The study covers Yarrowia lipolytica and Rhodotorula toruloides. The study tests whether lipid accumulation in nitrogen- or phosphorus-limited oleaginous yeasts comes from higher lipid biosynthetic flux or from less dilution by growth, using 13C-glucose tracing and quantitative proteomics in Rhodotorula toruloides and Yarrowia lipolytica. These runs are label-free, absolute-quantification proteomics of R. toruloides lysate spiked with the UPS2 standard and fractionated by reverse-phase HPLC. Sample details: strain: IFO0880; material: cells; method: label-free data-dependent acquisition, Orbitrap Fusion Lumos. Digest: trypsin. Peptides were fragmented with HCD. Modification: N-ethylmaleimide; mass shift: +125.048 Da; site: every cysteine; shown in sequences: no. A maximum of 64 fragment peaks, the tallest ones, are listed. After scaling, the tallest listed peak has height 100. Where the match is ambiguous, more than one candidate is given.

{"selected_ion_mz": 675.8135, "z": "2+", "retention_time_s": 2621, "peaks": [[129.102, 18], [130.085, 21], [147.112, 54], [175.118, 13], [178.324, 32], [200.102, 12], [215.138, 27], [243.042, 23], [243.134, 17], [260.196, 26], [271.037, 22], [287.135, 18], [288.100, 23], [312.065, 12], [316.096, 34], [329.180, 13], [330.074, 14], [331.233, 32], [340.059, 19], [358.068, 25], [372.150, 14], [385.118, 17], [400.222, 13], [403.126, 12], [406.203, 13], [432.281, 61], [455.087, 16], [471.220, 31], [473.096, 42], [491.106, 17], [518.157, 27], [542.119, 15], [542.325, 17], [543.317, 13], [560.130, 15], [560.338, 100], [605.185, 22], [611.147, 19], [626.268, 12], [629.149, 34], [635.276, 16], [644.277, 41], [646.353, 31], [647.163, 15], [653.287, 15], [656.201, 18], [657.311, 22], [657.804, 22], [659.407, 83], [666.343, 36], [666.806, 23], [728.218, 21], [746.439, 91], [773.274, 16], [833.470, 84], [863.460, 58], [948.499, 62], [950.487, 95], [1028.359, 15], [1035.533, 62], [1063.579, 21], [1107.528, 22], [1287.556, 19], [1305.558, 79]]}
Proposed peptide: CSSDSSVQTAIK (highly likely); CSSDSSVQTALK (less likely)
Formula: C54H91N15O23S; Theoretical neutral mass: 1349.6133 Da; Mass error: -0.6 ppm; Intensity explained: 47%; Measured neutral mass: 1349.612 Da
Identified fragments, assuming the first: 129.102 [y1-H2O] | 130.085 [y1-NH3] | 147.112 [y1] | 260.196 [y2] | 288.100 [a2] | 316.096 [b2] | 329.180 [internal VQT] | 331.233 [y3] | 385.118 [b3-H2O] | 403.126 [b3] | 432.281 [y4] | 518.157 [b4] | 542.325 [y5-H2O] | 543.317 [y5-NH3] | 560.338 [y5] | 605.185 [b5] | 659.407 [y6] | 666.806 [precursor-H2O(2+)] | 746.439 [y7] | 773.274 [b7-H2O] | 833.470 [y8] | 948.499 [y9] | 1035.533 [y10]
Likely also present: ASGALSGSSIISSGR, 2+, precursor 675.35. Ions: 175.118 [y1] | 287.135 [b4] | 406.203 [y4] | 863.460 [y9] | 950.487 [y10]